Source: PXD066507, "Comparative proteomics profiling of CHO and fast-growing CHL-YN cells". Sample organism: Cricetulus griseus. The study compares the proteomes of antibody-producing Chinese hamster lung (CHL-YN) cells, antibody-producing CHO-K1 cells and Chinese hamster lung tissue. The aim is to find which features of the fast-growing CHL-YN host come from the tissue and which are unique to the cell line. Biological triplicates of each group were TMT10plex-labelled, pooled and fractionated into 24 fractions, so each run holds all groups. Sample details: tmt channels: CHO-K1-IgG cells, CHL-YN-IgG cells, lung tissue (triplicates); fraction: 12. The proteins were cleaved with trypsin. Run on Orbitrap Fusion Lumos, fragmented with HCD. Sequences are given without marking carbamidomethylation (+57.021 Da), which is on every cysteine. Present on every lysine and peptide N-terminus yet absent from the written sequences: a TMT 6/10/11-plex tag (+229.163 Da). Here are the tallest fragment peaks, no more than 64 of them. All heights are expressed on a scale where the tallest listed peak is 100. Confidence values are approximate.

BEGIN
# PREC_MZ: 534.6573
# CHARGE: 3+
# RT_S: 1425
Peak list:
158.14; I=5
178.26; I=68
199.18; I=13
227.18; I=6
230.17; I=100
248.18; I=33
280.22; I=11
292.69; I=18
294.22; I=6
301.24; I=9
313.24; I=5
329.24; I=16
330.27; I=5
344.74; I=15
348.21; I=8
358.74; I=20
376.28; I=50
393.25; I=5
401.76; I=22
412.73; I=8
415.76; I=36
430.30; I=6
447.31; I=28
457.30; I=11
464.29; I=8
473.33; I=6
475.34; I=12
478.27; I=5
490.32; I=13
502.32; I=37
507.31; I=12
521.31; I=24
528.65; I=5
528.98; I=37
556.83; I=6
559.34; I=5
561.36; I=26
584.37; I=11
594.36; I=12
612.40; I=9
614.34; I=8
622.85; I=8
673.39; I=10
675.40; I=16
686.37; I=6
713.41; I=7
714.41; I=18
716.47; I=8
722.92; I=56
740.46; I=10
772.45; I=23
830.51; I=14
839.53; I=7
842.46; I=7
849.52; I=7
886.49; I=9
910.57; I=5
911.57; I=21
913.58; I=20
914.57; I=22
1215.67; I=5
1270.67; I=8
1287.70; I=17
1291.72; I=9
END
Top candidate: KENPNANK
Conf.: firm, 99%
Molecular formula: C61[13C]12H123N16[15N]3O20
Calculated monoisotopic mass: 1600.9505 Da
Mass error: -0.3 ppm
Share of listed intensity explained: 38%
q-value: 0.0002
Precursor neutral mass: 1600.950 Da
Order not shown by the fragments: none
Peak assignments:
230.17	whole tag
294.22	b1++
358.74	b2++
376.28	y1
415.76	b3++
464.29	b4++
490.32	y2
521.31	b5++
528.65	precursor-H2O+++
528.98	precursor-NH3+++
556.83	b6++
561.36	y3
675.40	y4
716.47	b2
772.45	y5
830.51	b3
886.49	y6